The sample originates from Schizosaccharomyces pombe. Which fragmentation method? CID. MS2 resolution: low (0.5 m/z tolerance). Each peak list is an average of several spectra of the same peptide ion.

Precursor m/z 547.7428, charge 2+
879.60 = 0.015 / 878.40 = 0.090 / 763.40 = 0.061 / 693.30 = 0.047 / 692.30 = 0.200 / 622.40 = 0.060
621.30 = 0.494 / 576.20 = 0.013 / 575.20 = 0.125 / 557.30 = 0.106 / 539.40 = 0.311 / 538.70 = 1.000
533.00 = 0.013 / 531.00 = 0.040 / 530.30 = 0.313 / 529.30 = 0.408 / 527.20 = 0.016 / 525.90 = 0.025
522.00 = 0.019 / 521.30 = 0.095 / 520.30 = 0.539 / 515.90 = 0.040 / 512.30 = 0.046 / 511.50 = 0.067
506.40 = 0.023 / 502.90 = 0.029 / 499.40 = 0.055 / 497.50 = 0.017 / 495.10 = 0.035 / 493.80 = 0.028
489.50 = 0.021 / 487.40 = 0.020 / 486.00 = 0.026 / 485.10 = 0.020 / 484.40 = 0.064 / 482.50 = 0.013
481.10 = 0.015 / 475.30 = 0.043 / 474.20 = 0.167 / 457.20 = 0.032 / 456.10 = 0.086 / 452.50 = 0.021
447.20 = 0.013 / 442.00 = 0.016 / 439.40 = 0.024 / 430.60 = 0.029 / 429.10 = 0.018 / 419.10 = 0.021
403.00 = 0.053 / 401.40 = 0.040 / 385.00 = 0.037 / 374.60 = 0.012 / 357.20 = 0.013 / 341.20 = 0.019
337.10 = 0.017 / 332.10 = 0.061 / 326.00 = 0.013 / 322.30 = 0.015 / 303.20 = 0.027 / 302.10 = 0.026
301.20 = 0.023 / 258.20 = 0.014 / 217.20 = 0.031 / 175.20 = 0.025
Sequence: TDDAATPTM[Oxidation]R
Chance of being right: 99%
Close rivals: -
Protein match: Dolichyl-diphosphooligosaccharide--protein glycosyltransferase subunit stt3 (stt3, O94335) | Residues: 650-659
Ion assignments:
175.20 → y1
217.20 → b2
332.10 → b3
403.00 → b4
456.10 → b5-H2O
457.20 → b5-H2O 13C
474.20 → b5
475.30 → b5 13C
520.30 → y4
521.30 → y4 13C
538.70 → p-H2O++
557.30 → b6-H2O
575.20 → b6
576.20 → b6 13C
621.30 → y5
622.40 → y5 13C
692.30 → y6
693.30 → y6 13C
763.40 → y7
878.40 → y8
879.60 → y8 13C